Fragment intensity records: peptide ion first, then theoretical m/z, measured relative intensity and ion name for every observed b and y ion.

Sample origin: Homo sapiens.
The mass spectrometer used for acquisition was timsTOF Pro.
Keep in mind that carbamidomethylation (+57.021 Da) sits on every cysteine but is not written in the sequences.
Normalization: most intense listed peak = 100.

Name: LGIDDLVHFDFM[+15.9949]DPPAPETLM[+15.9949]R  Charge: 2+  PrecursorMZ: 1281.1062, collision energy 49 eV
726.403	83	b(7)
762.381	53	y(6)
930.471	19	y(8)
1010.531	45	b(9)
1027.524	53	y(9)
1125.557	19	b(10)
1142.551	100	y(10)
1534.688	21	b(13)

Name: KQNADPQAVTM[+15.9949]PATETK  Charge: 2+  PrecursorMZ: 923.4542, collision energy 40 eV
377.203	45	y(3)
442.241	31	b(4)
478.251	35	y(4)
549.288	58	y(5)
557.268	100	b(5)
646.341	55	y(6)
654.321	41	b(6)
782.379	35	b(7)
793.376	42	y(7)
853.416	24	b(8)
894.424	35	y(8)
952.485	19	b(9)
993.492	16	y(9)
1053.532	26	b(10)
1192.588	18	y(11)
1289.641	28	y(12)
1589.748	38	y(15)

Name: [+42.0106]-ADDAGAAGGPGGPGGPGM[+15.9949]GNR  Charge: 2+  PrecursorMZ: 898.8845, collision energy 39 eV
472.167	100	b(5)
543.205	19	b(6)
614.242	85	b(7)
647.293	31	y(6)
671.263	29	b(8)
761.336	97	y(8)
858.389	79	y(9)
882.359	93	b(11)
915.410	53	y(10)
1247.529	44	b(16)
1304.550	46	b(17)

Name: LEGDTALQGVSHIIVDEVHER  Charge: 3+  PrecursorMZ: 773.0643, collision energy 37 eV
243.134	51	b(2)
300.155	49	b(3)
304.162	40	y(2)
415.182	71	b(4)
441.220	14	y(3)
442.217	9	y(7)++
516.230	24	b(5)
540.289	36	y(4)
587.267	68	b(6)
604.799	100	b(12)++
661.341	38	b(13)++
667.347	25	y(11)++
669.331	30	y(5)
700.351	7	b(7)
745.392	27	y(13)++
767.417	34	b(15)++
784.358	23	y(6)
809.421	56	y(14)++
828.410	7	b(8)
865.963	64	y(15)++
883.427	16	y(7)
885.431	26	b(9)
889.452	7	b(17)++
901.481	28	y(16)++
952.005	54	y(17)++
996.511	15	y(8)
1009.519	30	y(18)++
1038.029	67	y(19)++
1102.551	35	y(20)++
1109.595	7	y(9)
1246.654	32	y(10)
1333.686	28	y(11)

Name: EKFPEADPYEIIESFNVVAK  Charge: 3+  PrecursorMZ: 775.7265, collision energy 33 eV
258.145	20	b(2)
317.218	4	y(3)
405.213	31	b(3)
416.287	25	y(4)
457.716	19	b(8)++
502.266	5	b(4)
503.782	34	y(9)++
530.330	28	y(5)
539.248	50	b(9)++
560.324	43	y(10)++
603.769	78	b(10)++
631.309	5	b(5)
660.311	52	b(11)++
677.398	52	y(6)
702.346	12	b(6)
716.853	35	b(12)++
754.903	21	y(13)++
764.430	68	y(7)
781.375	18	b(13)++
817.373	36	b(7)
893.473	100	y(8)
914.425	11	b(8)
955.446	33	b(16)++
960.983	30	y(17)++
1004.981	32	b(17)++
1006.557	39	y(9)
1034.517	29	y(18)++
1054.515	23	b(18)++
1077.489	15	b(9)
1119.641	20	y(10)
1206.531	24	b(10)
1248.683	9	y(11)
1319.615	52	b(11)

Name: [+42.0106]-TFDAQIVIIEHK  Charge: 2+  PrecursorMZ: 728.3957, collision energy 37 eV
284.172	57	y(2)
406.161	46	b(3)
413.214	63	y(3)
477.198	64	b(4)
526.298	30	y(4)
605.257	49	b(5)
639.382	78	y(5)
718.341	52	b(6)
738.451	89	y(6)
817.409	24	b(7)
851.535	43	y(7)
979.594	49	y(8)
1050.631	26	y(9)
1165.658	100	y(10)

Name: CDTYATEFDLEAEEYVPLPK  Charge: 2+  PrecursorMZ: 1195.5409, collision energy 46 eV
244.166	44	y(2)
276.065	30	b(2)
377.113	56	b(3)
454.302	100	y(4)
540.176	16	b(4)
553.371	25	y(5)
611.213	29	b(5)
712.261	7	b(6)
716.434	22	y(6)
841.303	21	b(7)
845.477	35	y(7)
974.519	17	y(8)
988.372	23	b(8)
1045.556	19	y(9)
1103.399	12	b(9)
1174.599	7	y(10)
1216.483	14	b(10)
1287.683	10	y(11)
1345.525	7	b(11)
1402.710	16	y(12)
1549.778	4	y(13)
1674.648	17	b(14)
1678.821	17	y(14)

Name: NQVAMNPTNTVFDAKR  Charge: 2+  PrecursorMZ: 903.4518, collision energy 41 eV
243.109	59	b(2)
303.214	36	y(2)
342.177	92	b(3)
374.251	37	y(3)
413.214	100	b(4)
489.278	31	y(4)
544.255	32	b(5)
636.346	49	y(5)
658.298	39	b(6)
735.415	31	y(6)
755.350	29	b(7)
836.462	24	y(7)
856.398	25	b(8)
950.505	45	y(8)
970.441	17	b(9)
1051.553	34	y(9)
1071.489	29	b(10)
1148.606	80	y(10)
1262.649	42	y(11)
1393.689	25	y(12)
1464.726	23	y(13)
1563.795	6	y(14)

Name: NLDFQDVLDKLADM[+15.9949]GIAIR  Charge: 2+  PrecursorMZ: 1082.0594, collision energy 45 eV
359.240	87	y(3)
490.230	100	b(4)
618.288	62	b(5)
676.381	40	y(6)
733.315	83	b(6)
791.408	66	y(7)
832.384	14	b(7)
862.445	53	y(8)
945.468	83	b(8)
975.529	51	y(9)
1060.495	98	b(9)
1103.624	13	y(10)
1218.651	14	y(11)
1301.674	51	b(11)
1331.735	63	y(12)
1487.738	11	b(13)

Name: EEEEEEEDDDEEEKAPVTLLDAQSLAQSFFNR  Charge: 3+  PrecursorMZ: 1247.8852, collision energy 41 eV
289.162	83	y(2)
583.299	95	y(4)
646.220	38	b(5)
670.331	27	y(5)
775.263	13	b(6)
798.389	30	y(6)
855.944	60	y(15)++
869.426	100	y(7)
1016.387	45	b(17)++
1066.911	74	b(18)++
1069.542	82	y(9)
1123.453	92	b(19)++
1197.601	35	y(10)
1304.648	40	y(23)++
1337.057	31	b(23)++
1378.429	81	b(11)
1380.573	81	b(24)++
1383.665	16	y(12)
1472.633	36	b(26)++

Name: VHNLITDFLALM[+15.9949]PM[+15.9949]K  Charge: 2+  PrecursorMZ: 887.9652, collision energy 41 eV
237.135	19	b(2)
294.148	26	y(2)
351.178	100	b(3)
391.201	91	y(3)
464.262	40	b(4)
538.236	43	y(4)
577.346	41	b(5)
651.320	32	y(5)
678.393	43	b(6)
722.358	35	y(6)
793.420	8	b(7)
835.442	34	y(7)
940.489	7	b(8)
982.510	41	y(8)
1053.573	24	b(9)
1097.537	29	y(9)
1124.610	15	b(10)
1198.585	7	y(10)
1538.796	8	y(13)